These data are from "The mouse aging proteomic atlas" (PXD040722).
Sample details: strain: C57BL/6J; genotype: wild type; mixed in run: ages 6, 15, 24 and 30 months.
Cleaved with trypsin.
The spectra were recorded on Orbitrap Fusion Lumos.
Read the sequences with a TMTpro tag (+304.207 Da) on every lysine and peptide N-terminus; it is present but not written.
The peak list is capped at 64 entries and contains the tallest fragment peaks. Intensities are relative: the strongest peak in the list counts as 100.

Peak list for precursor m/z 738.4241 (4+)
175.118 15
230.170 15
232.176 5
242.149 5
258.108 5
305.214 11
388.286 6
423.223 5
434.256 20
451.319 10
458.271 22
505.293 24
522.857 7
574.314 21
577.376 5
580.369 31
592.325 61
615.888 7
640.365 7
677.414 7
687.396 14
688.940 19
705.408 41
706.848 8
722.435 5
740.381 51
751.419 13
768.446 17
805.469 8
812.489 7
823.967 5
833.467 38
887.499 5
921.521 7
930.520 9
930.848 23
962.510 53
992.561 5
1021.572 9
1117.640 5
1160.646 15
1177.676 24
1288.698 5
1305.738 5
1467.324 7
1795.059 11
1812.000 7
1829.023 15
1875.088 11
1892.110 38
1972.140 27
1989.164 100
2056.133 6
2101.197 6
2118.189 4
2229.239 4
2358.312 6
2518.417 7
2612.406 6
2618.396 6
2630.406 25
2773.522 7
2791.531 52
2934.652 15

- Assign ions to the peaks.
  y17 (1989.164) | b3 (592.325) | b6 (962.510) | b4 (705.408) | y16 (1892.110) | b5 (833.467) | y17-NH3 (1972.140) | b2 (505.293) | y12 (1177.676) | y4 (458.271) | b3-H2O (574.314) | b1 (434.256) | y7 (768.446) | y12-NH3 (1160.646) | y1 (175.118) | b4-H2O (687.396) | y7-NH3 (751.419) | tag ion (305.214) | y15 (1795.059) | y16-NH3 (1875.088) | a5 (805.469) | y9-NH3 (921.521) | int. PPGKQ (812.489) | a4 (677.414) | b11^2 (887.499) | int. LQ (242.149) | int. QE (258.108) | y13-NH3 (1288.698) | y10-NH3 (992.561) | y13 (1305.738) | y19-NH3 (2229.239) | y18 (2118.189)

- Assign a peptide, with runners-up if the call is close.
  {"EASLQEPPGKQPAAGLPGRPVSR": "almost certain"}

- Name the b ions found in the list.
  b1, b2, b3, b4, b5, b6 and b11.

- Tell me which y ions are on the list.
  y1, y4, y7, y12, y13, y15, y16, y17 and y18.